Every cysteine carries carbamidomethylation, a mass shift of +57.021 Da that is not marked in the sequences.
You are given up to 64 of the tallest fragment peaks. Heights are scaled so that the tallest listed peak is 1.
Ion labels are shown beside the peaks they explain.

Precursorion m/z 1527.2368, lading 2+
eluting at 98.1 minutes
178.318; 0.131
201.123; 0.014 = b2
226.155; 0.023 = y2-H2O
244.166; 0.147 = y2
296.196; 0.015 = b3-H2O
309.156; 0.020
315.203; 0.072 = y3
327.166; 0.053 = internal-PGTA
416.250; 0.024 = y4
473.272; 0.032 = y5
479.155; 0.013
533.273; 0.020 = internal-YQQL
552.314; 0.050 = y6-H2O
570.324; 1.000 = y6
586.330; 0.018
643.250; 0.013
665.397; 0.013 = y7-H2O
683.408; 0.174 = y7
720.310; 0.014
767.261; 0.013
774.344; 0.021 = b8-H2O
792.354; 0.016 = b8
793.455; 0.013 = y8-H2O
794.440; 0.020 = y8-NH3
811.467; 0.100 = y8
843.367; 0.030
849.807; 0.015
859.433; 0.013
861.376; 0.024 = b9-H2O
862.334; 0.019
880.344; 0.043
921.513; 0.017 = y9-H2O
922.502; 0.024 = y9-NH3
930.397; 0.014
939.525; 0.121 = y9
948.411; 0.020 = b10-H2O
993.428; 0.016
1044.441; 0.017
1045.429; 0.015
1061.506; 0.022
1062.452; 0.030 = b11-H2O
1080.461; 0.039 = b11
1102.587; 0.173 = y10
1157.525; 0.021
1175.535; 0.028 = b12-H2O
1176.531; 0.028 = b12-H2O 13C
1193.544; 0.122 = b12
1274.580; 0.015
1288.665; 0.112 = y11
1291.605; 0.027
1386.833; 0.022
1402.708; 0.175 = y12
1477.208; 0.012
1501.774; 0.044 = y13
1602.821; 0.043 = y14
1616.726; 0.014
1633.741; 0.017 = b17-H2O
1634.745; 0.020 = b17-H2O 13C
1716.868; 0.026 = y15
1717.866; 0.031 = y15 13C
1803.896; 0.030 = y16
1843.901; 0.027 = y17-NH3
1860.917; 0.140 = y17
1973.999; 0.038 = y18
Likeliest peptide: VTISCSGSSSNIGSNTVNWYQQLPGTAPK 99%
Elemental formula: C130H205N37O46S; Calculated monoisotopic mass: 3052.4560 Da; Share of listed intensity explained: 85%

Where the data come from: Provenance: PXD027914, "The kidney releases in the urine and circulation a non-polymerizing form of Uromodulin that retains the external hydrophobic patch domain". In terms of species, the sample is from Homo sapiens. Sample conditions: method: Orbitrap Fusion Lumos, trypsin digest, EThcD. Proteolysis: trypsin. Ion dissociation was performed by HCD.